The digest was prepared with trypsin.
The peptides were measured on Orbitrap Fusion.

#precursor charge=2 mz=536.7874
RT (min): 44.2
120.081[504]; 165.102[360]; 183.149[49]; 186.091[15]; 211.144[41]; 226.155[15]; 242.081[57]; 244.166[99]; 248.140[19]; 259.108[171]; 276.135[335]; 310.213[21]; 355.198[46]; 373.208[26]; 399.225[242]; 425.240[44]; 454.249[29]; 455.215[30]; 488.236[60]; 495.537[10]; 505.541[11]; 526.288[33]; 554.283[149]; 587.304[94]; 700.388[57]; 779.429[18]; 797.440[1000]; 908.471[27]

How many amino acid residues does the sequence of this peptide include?
9 residues long.

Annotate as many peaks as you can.
244.166 (y2+ +PK), 373.208 (y3+ +E), 488.236 (y4+ +D), 587.304 (y5+ +V), 700.388 (y6+ +L), 797.440 (y7+ +P), 399.225 (y7++), 276.135 (b2+ +FQ), 226.155 (y2-H2O+), 355.198 (y3-H2O+), 779.429 (y7-H2O+), 908.471 (y8-NH3+), 454.249 (y8-H2O++), 259.108 (b2-NH3+), 248.140 (a2+), 183.149 (internal-PL-CO), 211.144 (internal-PL), 310.213 (internal-PLV), 425.240 (internal-PLVD), 554.283 (internal-PLVDE), 120.081 (imm F)

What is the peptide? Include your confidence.
- FQPLVDEPK (99%)

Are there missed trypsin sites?
Count: 0.

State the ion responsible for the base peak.
The ion y7+ accounts for m/z 797.440: the last 7 residues (PLVDEPK), charge 1+.

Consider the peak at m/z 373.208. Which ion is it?
The ion y3+ gives the peak at m/z 373.208; it corresponds to the last 3 residues (EPK), charge 1+.

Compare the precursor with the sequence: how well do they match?
That is an error of +0.2 ppm, since the calculated m/z is 536.7873.